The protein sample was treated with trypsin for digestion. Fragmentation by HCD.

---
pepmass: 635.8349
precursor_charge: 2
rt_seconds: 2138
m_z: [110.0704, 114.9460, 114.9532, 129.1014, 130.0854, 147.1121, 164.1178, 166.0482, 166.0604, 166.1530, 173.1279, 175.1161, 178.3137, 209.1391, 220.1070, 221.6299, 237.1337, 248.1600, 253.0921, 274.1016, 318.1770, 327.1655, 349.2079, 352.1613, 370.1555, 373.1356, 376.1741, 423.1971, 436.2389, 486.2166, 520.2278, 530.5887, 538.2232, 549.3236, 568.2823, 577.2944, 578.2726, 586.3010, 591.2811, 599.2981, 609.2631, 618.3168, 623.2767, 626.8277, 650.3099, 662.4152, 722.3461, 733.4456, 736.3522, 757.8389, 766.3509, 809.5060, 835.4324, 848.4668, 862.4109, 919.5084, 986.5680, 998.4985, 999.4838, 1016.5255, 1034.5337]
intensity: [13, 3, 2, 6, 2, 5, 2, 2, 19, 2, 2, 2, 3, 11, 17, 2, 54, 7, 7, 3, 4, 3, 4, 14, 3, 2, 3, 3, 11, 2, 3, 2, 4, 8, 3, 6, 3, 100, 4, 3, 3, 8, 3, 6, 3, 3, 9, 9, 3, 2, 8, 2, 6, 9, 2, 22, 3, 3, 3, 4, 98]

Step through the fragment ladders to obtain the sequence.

The precursor, m/z 635.8349 with charge state 2+, has neutral mass 1269.655 Da.

y series | from C-terminus | start H2O + H+ (19.018):
y1 147.1121: +128.0943 = K
y2 248.1600: +101.0479 = T
y3 349.2079: +101.0479 = T
y4 436.2389: +87.0310 = S
y5 549.3236: +113.0847 = L/I
y6 662.4152: +113.0916 = L/I
y7 733.4456: +71.0304 = A
y8 848.4668: +115.0212 = D
y9 919.5084: +71.0416 = A
y10 1034.5337: +115.0253 = D
Beyond the last y ion, up to the whole peptide (MH+): 236.13 = tentatively H + V, order unknown

b series (read from the N-terminus; start 1.007, a proton):
b2 237.1337: +236.1264 = tentatively H + V, order unknown
b3 352.1613: +115.0276 = D
b4 423.1971: +71.0358 = A
b5 538.2232: +115.0261 = D
b6 609.2631: +71.0399 = A
b7 722.3461: +113.0830 = L/I
b8 835.4324: +113.0863 = L/I

Putting the steps together: <gap 236.1264>DADALLSTTK. This is not a full sequence. L is written for L/I.

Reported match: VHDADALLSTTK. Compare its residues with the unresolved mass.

The gap of 236.1264 is VH, calculated 236.127.
The whole peptide comes to 1269.656 Da, against 1269.655 measured.

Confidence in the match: 0.99
Ion assignments: 110.0704 -> H immonium; 129.1014 -> y1-18; 130.0854 -> y1-17; 147.1121 -> y1; 209.1391 -> a2; 237.1337 -> b2; 248.1600 -> y2; 253.0921 -> int(HD); 349.2079 -> y3; 352.1613 -> b3; 373.1356 -> int(DADA); 423.1971 -> b4; 436.2389 -> y4; 538.2232 -> b5; 549.3236 -> y5; 577.2944 -> y11-18^2; 586.3010 -> y11^2; 609.2631 -> b6; 626.8277 -> p-18^2; 662.4152 -> y6; 722.3461 -> b7; 733.4456 -> y7; 835.4324 -> b8; 848.4668 -> y8; 919.5084 -> y9; 1016.5255 -> y10-18; 1034.5337 -> y10